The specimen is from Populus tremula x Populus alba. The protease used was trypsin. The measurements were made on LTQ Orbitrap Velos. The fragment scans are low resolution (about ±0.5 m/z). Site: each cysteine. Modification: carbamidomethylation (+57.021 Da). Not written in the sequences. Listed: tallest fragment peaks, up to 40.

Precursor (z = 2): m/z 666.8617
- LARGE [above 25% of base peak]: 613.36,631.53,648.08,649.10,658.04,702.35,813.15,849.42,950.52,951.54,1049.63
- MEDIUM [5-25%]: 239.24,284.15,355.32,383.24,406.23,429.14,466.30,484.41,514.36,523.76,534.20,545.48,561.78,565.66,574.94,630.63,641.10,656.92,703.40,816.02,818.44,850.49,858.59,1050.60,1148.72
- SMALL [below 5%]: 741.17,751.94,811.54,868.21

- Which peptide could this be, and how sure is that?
  ALVVTFPAGASDGK
ID confidence: 0.99

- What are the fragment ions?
  b(3) (284.15), a(4) (355.32), b(4) (383.24), y(4) (406.23), b(5)-H2O (466.30), b(5) (484.41), y(6) (534.20), y(12)++ (574.94), b(6)-H2O (613.36), b(6) or y(13)++ (631.53), p-H2O++ (658.04), y(8) (702.35), y(8) 13C (703.40), y(9) (849.42), y(9) 13C (850.49), y(10) (950.52), y(10) 13C (951.54), y(11) (1049.63), y(11) 13C (1050.60), y(12) (1148.72)

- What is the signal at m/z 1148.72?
  What appears at m/z 1148.72 is y(12), namely the last 12 residues (VVTFPAGASDGK), charge 1+.